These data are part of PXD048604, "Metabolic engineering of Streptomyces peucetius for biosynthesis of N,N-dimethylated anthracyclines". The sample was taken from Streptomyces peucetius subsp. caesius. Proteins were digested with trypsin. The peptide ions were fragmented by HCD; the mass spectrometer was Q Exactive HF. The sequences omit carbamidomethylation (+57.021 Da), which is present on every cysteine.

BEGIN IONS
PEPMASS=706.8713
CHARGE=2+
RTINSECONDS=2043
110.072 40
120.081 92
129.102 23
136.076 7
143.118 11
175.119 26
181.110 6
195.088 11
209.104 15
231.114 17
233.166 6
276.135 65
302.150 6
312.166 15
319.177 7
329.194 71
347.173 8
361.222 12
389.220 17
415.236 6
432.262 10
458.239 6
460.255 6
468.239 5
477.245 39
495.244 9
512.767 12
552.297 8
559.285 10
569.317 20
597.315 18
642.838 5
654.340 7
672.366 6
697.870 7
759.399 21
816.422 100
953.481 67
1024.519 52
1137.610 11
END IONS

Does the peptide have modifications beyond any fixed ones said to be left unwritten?
No.

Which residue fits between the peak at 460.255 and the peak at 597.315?
A difference of 137.060 is observed; it matches histidine (H), residue mass 137.059.

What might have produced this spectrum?
GAFLAHGSLTEPGR (99%)

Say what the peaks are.
y1 (175.119) | y3 (329.194) | y4 (458.239) | y5 (559.285) | y6 (672.366) | y7 (759.399) | y8 (816.422) | y9 (953.481) | y9^2+ (477.245) | y10 (1024.519) | y10^2+ (512.767) | y11 (1137.610) | y12^2+ (642.838) | b3 (276.135) | b4 (389.220) | b5 (460.255) | b6 (597.315) | b7 (654.340) | y3-17 (312.166) | y9-18^2+ (468.239) | a4 (361.222) | a5 (432.262) | a6 (569.317) | precursor-18^2+ (697.870) | AH-28 internal (181.110) | HG internal (195.088) | AH internal (209.104) | Imm-H (110.072) | Imm-F (120.081)

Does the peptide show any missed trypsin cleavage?
It has none.